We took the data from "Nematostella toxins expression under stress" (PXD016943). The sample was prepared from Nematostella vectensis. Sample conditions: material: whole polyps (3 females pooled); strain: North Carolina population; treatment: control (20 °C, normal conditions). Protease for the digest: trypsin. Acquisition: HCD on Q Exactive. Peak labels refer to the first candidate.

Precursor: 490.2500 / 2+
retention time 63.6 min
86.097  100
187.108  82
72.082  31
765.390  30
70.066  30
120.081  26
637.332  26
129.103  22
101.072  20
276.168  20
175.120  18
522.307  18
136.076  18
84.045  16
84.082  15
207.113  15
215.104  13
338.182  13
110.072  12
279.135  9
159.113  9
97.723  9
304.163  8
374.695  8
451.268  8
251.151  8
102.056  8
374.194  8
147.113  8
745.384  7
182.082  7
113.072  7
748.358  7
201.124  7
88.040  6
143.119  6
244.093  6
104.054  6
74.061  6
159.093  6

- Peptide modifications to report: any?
  No reportable modification.

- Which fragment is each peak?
  175.120 -> y1 +R, 338.182 -> y2 +Y, 451.268 -> y3 +L, 522.307 -> y4 +A, 637.332 -> y5 +D, 765.390 -> y6 +Q, 215.104 -> b2 +DV, 748.358 -> y6-NH3, 374.194 -> y6-H2O++, 88.040 -> a1, 187.108 -> a2, 244.093 -> int(QD), 72.082 -> imm. V, 84.045 -> imm. Q-NH3, 86.097 -> imm. L/I, 101.072 -> imm. Q, 136.076 -> imm. Y

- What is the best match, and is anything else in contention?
    DVQDALYR (99%)

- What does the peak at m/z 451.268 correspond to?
  That peak, m/z 451.268, is y3: the last 3 residues (LYR), charge 1+.